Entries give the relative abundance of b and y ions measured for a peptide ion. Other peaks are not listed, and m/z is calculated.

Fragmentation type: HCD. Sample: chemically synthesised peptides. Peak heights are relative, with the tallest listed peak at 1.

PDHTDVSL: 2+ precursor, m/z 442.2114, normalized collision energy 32
110.071   0.190 immonium H
132.102   0.760 y1
213.087   0.030 b2
219.134   0.650 y2
226.100   0.020 b4++
283.614   0.530 b5++
333.148   0.030 b6++
350.146   0.240 b3
376.664   0.070 b7++
451.194   0.100 b4
566.221   1.000 b5
665.289   0.280 b6
752.321   0.150 b7

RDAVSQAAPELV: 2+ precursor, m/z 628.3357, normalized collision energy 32
118.086   0.060 y1
231.170   0.160 y2
364.688   0.030 b7++
400.206   0.060 b8++
448.733   0.060 b9++
457.266   0.320 y4
513.254   0.030 b10++
528.303   0.030 y5
657.331   0.050 b6
728.369   0.180 b7
799.406   1.000 b8
1025.501   0.570 b10
1138.585   0.040 b11

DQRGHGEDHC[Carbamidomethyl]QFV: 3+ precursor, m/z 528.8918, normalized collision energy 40
118.086   0.380 y1
244.093   0.060 b2
265.155   0.300 y2
297.641   0.290 b5++
326.152   0.120 b6++
390.673   0.270 b7++
400.194   0.130 b3
448.186   0.710 b8++
457.215   0.090 b4
516.716   1.000 b9++
594.274   0.210 b5
596.731   0.330 b10++
651.296   0.050 b6
660.760   0.170 b11++
780.338   0.370 b7
895.365   0.670 b8
1032.424   0.110 b9

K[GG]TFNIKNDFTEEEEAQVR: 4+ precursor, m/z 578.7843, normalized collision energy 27
175.119   0.230 y1
201.627   0.020 y3++
237.145   0.040 y4++
274.187   0.260 y2
344.193   0.070 b2
366.188   0.040 y6++
402.246   0.350 y3
430.709   0.030 y7++
473.283   0.900 y4
491.261   0.080 b3
538.280   0.300 b8++
602.326   1.000 y5
605.304   0.100 b4
611.814   0.260 b9++
662.338   0.280 b10++
718.388   0.350 b5
726.859   0.470 b11++
731.368   0.710 y6
791.381   0.320 b12++
846.483   0.040 b6
855.902   0.210 b13++
860.411   0.430 y7
920.423   0.050 b14++
989.453   0.090 y8
1075.553   0.040 b8
1222.621   0.040 b9

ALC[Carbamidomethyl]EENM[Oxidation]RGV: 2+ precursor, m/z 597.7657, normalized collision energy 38
175.108   0.032 y2
185.128   0.581 b2
331.209   0.419 y3
345.159   0.258 b3
474.202   0.032 b4
478.244   0.258 y4
505.705   0.161 y8++
592.287   0.677 y5
721.330   1.000 y6
850.372   0.936 y7
1010.403   0.774 y8

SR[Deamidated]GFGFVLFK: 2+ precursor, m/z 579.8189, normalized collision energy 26
147.113   0.060 y1
245.124   0.160 b2
294.181   0.100 y2
302.146   0.040 b3
407.265   0.080 y3
429.250   0.020 y7++
457.760   0.020 y8++
506.334   0.040 y4
536.303   0.010 y9++
653.402   0.040 y5
710.424   0.320 y6
857.492   0.110 y7
914.513   1.000 y8

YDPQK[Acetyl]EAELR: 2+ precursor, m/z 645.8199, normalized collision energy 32
175.119   0.030 y1
279.098   0.040 b2
288.203   0.050 y2
417.246   0.030 y3
458.248   0.040 y7++
488.283   0.080 y4
506.775   1.000 y8++
564.288   0.020 y9++
617.325   0.130 y5
674.314   0.010 b5
787.431   0.240 y6
915.489   0.080 y7
1012.542   0.190 y8
1127.569   0.010 y9

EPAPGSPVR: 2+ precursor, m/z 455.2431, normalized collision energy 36
175.119   0.180 y1
227.103   0.030 b2
274.187   0.020 y2
306.677   0.660 y6++
371.240   0.350 y3
458.272   0.240 y4
515.294   0.900 y5
612.346   1.000 y6
683.383   0.360 y7
780.436   0.010 y8

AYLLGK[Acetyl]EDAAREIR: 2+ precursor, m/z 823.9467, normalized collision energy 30
175.119   0.450 y1
235.108   0.500 b2
288.203   1.000 y2
348.192   0.550 b3
415.728   0.090 y7++
417.246   0.090 y3
461.276   0.050 b4
518.297   0.020 b5
565.302   0.020 y9++
593.812   0.150 y10++
650.354   0.200 y11++
680.349   0.030 b12++
688.403   0.120 b6
706.896   0.250 y12++
715.421   0.710 y6
788.428   0.100 y13++
830.448   0.120 y7
932.472   0.160 b8
959.490   0.020 y8
1186.617   0.160 y10
1230.648   0.090 b11
1299.702   0.060 y11
1359.690   0.610 b12
1472.774   0.230 b13

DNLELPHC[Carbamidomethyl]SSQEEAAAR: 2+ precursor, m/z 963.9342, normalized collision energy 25
175.119   0.020 y1
230.077   0.090 b2
246.156   0.010 y2
343.161   0.120 b3
388.230   0.030 y4
472.204   0.360 b4
585.288   0.140 b5
623.267   0.090 y11++
671.794   0.890 y12++
682.341   0.020 b6
728.336   0.290 y13++
792.857   0.060 y14++
819.400   0.050 b7
849.399   0.090 y15++
861.406   0.050 y8
906.421   0.270 y16++
948.438   0.130 y9
979.430   0.060 b8
1108.469   0.150 y10
1245.528   0.080 y11
1281.553   0.020 b11
1342.580   1.000 y12
1410.595   0.020 b12
1455.665   0.110 y13
1539.638   0.020 b13
1584.707   0.020 y14

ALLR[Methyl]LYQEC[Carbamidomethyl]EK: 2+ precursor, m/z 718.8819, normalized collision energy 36
147.113   0.450 y1
185.128   0.130 b2
276.155   0.140 y2
436.186   0.580 y3
468.329   0.130 b4
581.413   0.120 b5
744.477   0.490 b6
872.535   0.510 b7
969.435   0.110 y7
1001.578   1.000 b8
1161.609   0.310 b9
1290.651   0.370 b10

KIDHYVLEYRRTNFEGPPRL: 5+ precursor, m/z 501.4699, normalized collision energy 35
132.102   0.060 y1
241.658   0.040 y4++
242.186   0.020 b2
247.640   0.050 b4++
288.203   0.020 y2
329.171   0.030 b5++
357.213   0.040 b3
378.706   0.040 b6++
385.256   0.250 y3
435.248   0.010 b7++
465.246   0.250 y8++
482.309   0.120 y4
494.272   0.210 b4
502.604   0.840 y12+++
539.330   0.420 y5
545.618   0.290 y13+++
563.634   0.030 b13+++
583.313   0.620 y14+++
593.820   0.020 y10++
616.336   1.000 y15+++
657.336   0.050 b5
659.351   0.020 b10++
668.373   0.090 y6
670.690   0.890 y16+++
674.678   0.040 b16+++
716.376   0.190 y17+++
739.380   0.050 b18+++
754.719   0.210 y18+++
815.441   0.030 y7

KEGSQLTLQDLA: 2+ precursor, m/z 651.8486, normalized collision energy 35
203.139   0.340 y2
258.145   0.040 b2
315.166   0.030 b3
318.166   0.020 y3
372.698   0.190 b7++
402.198   0.020 b4
429.240   0.050 b8++
446.225   0.050 y4
493.269   0.030 b9++
530.257   0.210 b5
550.783   0.090 b10++
607.325   0.030 b11++
643.341   0.580 b6
744.389   0.660 b7
857.473   0.530 b8
985.531   0.160 b9
1100.558   1.000 b10